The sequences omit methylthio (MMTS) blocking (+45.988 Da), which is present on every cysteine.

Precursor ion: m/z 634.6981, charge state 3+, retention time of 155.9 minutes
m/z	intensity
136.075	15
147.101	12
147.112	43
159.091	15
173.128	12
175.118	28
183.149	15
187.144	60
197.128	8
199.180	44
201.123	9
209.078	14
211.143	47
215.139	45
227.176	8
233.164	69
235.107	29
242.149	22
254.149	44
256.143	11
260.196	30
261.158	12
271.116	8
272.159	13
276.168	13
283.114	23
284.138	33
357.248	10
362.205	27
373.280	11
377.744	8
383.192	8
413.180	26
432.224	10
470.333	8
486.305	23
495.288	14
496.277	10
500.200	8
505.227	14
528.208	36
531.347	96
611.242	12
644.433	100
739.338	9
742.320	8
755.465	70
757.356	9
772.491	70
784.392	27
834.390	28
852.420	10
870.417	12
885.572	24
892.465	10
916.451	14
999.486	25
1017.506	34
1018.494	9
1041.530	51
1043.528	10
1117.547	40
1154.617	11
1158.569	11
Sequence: LFKPWEDTLQLGTLIK (very strong)
Chemical formula: C91H144N20O24
Explained intensity: 65%
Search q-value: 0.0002
Species: Saccharomyces cerevisiae
Measured neutral mass: 1901.072 Da
Assignments: y1 147.11; y2 260.20; y3 373.28; y3++ 187.14; y5 531.35; y6 644.43; y7 772.49; y8 885.57; b2 261.16; b4 486.31; b7 916.45; b8 1017.51; y7-NH3 755.47; y7-H2O++ 377.74; b6-NH3 784.39; b8-H2O 999.49; a2 233.16; int(TL-H2O) 197.13; int(LI-CO) 199.18; int(TL) 215.14; int(LI) 227.18; int(LQ) 242.15; int(LGT-H2O) 254.15; int(PW-CO) 256.14; int(LGT) 272.16; int(FK) 276.17; int(PW) 284.14; int(PWE) 413.18; int(PWED) 528.21; W immonium 159.09

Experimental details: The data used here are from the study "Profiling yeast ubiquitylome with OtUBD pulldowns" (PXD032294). The biological source of the sample is Saccharomyces cerevisiae. Experimental condition: material: whole cell lysate, affinity pulldown eluate; medium: YPD; time: mid-exponential phase. Protease used: trypsin. Instrument used: Q Exactive.